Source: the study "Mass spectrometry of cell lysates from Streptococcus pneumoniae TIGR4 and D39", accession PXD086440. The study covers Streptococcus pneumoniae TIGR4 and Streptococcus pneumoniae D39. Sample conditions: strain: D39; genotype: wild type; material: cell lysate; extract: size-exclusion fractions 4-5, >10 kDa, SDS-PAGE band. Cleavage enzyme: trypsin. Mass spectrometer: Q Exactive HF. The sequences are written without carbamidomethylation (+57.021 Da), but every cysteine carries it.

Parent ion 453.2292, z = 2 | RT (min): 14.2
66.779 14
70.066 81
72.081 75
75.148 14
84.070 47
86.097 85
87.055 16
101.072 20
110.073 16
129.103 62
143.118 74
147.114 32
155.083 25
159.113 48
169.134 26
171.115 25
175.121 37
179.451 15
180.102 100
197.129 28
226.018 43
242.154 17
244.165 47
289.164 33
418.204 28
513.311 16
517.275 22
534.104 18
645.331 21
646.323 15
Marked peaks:
  72.081 imm(V)
  86.097 imm(L/I)
  87.055 imm(N)
  101.072 imm(Q)
  175.121 y1
  197.129 b2-CH4SO
  289.164 y2
  418.204 y3
  517.275 y4
  645.331 y5
Candidate: LM[Oxidation]QVENR (near certain)
PTMs: oxidation on M2; Explained intensity: 33%; Bond coverage: 5 of 6; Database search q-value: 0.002; Protein match: DNA repair protein RecN (recN, A0A0H2ZQS2); Taxon: Streptococcus pneumoniae; Order not shown by the fragments: L1-M2